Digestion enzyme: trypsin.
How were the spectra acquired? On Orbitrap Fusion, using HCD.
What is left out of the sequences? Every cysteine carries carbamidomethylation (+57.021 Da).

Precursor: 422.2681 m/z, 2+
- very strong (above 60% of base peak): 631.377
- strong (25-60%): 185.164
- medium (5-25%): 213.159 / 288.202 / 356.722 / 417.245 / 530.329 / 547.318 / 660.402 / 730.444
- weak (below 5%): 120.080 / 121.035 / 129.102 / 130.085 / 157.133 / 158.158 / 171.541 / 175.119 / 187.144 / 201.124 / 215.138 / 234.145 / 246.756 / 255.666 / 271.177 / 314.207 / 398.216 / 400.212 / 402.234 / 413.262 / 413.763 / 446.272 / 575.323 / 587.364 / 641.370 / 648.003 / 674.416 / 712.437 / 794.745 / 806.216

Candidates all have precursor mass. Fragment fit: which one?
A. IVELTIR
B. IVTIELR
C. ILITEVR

Selected: B, IVTIELR. How many b and y ions match? 5 for A, 8 for B and 2 for C.

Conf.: very strong
Fragment matches: y1 (175.119), a2 (185.164), int. TI-CO (187.144), int. VT (201.124), b2 (213.159), int. TI (215.138), y2-NH3 (271.177), y2 (288.202), b3 (314.207), y6-H2O²⁺ (356.722), parent-H2O²⁺ (413.262), y3 (417.245), y4 (530.329), y5 (631.377), y6-H2O (712.437), y6 (730.444)